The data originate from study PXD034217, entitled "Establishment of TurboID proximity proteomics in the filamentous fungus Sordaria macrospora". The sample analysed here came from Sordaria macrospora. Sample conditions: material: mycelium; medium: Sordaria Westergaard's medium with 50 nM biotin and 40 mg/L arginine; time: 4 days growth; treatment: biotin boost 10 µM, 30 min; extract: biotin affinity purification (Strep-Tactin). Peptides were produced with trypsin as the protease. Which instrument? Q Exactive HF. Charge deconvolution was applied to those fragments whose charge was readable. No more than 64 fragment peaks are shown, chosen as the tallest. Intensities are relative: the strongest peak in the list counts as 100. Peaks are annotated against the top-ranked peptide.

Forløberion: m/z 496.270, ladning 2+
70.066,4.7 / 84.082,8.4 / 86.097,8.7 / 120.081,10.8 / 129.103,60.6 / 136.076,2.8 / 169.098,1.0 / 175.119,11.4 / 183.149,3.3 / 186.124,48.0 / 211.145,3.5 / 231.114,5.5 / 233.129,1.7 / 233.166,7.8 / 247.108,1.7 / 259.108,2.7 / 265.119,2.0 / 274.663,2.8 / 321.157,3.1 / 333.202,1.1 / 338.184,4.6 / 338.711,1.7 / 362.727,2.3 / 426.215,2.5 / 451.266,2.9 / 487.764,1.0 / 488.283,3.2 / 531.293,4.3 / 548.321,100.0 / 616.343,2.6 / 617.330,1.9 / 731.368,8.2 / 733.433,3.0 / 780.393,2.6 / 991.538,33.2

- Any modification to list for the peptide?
  Yes, this peptide carries cyclisation to pyroglutamate on the N-terminus.

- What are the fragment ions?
  548.321: y(4)
186.124: GK internal
991.538: precursor
175.119: y(1)
120.081: imm. F
86.097: imm. L/I
84.082: imm. K-NH3
231.114: a(2)
70.066: imm. P
338.184: y(2)
531.293: y(4)-NH3
211.145: PI internal
183.149: PI-CO internal
321.157: y(2)-NH3
733.433: y(6)
451.266: y(3)
136.076: imm. Y
274.663: y(4)^2+
259.108: b(2)
426.215: b(4)-H2O
338.711: y(5)^2+
487.764: precursor-NH3^2+

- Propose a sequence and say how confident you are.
  (pyro)-QFGKPIYR 0.99

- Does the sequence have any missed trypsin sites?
  None present.

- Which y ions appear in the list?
  y1, y2, y3, y4, y5 and y6.

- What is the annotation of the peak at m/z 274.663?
  Ion: y(4)^2+. m/z: 274.663. Corresponds to the last 4 residues (PIYR), charge 2+.